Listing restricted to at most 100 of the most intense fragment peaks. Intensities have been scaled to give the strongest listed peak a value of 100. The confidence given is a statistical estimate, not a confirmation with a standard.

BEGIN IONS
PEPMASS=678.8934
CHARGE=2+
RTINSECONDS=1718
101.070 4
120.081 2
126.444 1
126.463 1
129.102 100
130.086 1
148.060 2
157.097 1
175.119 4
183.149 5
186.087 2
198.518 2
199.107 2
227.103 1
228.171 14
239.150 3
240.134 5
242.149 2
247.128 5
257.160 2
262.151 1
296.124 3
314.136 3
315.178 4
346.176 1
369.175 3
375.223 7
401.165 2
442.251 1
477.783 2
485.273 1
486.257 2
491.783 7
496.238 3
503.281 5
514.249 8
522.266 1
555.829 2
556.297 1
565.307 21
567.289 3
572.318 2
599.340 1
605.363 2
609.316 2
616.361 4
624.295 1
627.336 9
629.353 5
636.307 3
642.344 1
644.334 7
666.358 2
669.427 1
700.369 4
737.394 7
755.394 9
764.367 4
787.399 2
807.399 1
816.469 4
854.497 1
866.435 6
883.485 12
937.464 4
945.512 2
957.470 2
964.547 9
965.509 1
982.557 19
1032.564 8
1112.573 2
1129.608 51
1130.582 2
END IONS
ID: VKPSESLIQKVE
ID confidence: 99%
Runners-up: none in contention
Elemental formula: C60H105N15O20 | Matched intensity: 47% | Backbone bonds with an ion: 9 of 11 | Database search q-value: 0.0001 | From protein: Rhodanese domain-containing protein (SMACR_07393, A0A8S8ZGU9) | Location: 322-333 | Organism: Sordaria macrospora | Precursor neutral mass: 1355.772 Da | Residues whose order the peaks leave open: E5-L7
Peak assignments:
101.07  imm. Q
148.06  y1
228.17  b2
242.15  int. IQ
247.13  y2
257.16  int. QK
296.12  int. PSE-18
314.14  int. PSE
375.22  y3
401.17  int. PSES
485.27  y4-18
486.26  y4-17
491.78  b9^2
503.28  y4
514.25  int. PSESL
555.83  b10^2
556.30  y10-18^2
565.31  y10^2
599.34  y5-17
605.36  b11^2
616.36  y5
627.34  int. PSESLI
629.35  y11^2
854.50  b8
945.51  y8
964.55  b9-18
982.56  b9
1032.56  y9
1112.57  y10-17
1129.61  y10

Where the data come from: Biological source: Sordaria macrospora. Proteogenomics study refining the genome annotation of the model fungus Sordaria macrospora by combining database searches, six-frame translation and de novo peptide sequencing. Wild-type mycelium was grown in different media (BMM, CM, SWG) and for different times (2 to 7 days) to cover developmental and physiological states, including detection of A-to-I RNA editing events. Recorded for this sample: strain: R19027 (wild type); genotype: wild type; genome: PRJNA391581; material: mycelium; time: 7 days; medium: BMM liquid medium; method: trypsin digestion, pH 8. Proteins were subjected to digestion with trypsin.